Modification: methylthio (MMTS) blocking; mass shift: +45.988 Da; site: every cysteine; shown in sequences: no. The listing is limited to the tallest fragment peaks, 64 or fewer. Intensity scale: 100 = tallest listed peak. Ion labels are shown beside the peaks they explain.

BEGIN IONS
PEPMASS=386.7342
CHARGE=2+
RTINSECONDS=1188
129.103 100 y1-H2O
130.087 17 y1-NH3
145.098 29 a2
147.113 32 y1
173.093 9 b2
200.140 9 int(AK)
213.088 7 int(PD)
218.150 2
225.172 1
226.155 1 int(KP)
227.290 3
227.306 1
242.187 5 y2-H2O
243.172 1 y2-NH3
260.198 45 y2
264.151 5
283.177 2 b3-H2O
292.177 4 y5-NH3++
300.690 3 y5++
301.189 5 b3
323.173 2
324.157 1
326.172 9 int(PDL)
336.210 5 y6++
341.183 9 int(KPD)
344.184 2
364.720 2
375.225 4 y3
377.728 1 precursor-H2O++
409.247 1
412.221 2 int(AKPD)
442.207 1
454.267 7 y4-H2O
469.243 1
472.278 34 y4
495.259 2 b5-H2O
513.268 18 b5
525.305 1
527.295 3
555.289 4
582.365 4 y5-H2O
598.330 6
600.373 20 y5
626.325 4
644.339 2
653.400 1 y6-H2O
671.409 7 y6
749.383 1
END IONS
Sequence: TAKPDLK
Match confidence: good
Other possibilities: none close
Modifications: none | Theoretical neutral mass: 771.4491 Da | Precursor mass error: +6.2 ppm | Intensity explained: 90% | Bonds covered: 6 of 6 | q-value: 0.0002

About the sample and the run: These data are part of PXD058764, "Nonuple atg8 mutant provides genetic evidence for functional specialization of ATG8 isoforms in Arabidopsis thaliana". Sample from Arabidopsis thaliana. Sample conditions: strain: Col-0; material: seedlings, 7-day-old; extract: streptavidin pull-down of biotinylated proteins, on-bead trypsin digest. Protease used: trypsin. Measured on Orbitrap Exploris 480 (HCD).